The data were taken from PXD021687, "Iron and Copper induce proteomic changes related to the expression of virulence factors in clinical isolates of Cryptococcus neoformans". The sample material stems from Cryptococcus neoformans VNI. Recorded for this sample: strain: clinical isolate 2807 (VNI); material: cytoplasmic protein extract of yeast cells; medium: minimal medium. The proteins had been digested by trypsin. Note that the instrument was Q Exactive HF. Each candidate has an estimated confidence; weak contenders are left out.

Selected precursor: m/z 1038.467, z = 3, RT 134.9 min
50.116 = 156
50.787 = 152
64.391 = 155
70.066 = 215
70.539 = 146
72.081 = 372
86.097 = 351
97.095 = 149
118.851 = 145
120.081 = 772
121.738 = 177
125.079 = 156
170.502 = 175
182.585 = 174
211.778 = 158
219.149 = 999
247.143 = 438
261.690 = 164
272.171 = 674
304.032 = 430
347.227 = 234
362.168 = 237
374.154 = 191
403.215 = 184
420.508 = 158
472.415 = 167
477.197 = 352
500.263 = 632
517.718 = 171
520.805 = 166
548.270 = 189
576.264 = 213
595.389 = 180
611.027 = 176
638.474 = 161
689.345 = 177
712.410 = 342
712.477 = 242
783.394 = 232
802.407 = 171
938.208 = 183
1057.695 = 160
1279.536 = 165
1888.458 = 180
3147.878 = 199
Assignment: FVDDVLMNGEGMKDIVEC[+57.0215]DYPWPMPR (90%)
PTMs: carbamidomethylation on C18 | Molecular formula: C137H205N33O42S4 | Explained intensity: 52% | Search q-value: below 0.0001 | From protein: Glucose-methanol-choline oxidoreductase (CNAG_05258, J9VS38) | Taxon: Cryptococcus neoformans
Assigned peaks: a2 = 219.15, F immonium = 120.08, y2 = 272.17, y4 = 500.26, b2 = 247.14, V immonium = 72.08, b4 = 477.20, L/I immonium = 86.10, b3 = 362.17, y6 = 783.39, P immonium = 70.07, b5 = 576.26, a5 = 548.27, y3 = 403.22, b6 = 689.35